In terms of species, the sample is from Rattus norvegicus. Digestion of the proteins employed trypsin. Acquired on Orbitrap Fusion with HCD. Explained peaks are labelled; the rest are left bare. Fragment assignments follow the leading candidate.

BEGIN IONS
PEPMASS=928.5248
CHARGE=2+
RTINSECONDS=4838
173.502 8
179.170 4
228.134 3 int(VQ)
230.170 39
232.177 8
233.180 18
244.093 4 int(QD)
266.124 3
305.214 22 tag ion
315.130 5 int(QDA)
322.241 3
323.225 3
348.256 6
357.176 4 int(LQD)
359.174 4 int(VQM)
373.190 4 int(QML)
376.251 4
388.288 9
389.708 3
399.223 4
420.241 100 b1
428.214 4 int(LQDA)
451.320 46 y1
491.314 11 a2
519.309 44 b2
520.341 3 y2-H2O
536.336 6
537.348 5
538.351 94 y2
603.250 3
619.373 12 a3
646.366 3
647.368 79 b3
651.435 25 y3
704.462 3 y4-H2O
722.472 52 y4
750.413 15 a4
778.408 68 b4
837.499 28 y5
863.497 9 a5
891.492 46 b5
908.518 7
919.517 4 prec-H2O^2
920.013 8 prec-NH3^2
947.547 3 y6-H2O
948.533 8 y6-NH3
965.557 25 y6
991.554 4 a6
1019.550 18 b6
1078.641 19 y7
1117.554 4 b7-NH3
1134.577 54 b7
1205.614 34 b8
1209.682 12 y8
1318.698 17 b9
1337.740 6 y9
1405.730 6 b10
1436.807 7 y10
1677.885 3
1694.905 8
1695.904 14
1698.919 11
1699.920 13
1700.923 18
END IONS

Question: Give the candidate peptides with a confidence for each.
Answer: [TMTpro]-DVQMLQDAISK[TMTpro] [0.99]

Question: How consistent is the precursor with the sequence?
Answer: The m/z should be 928.5258 in theory, so the error is -1.1 ppm.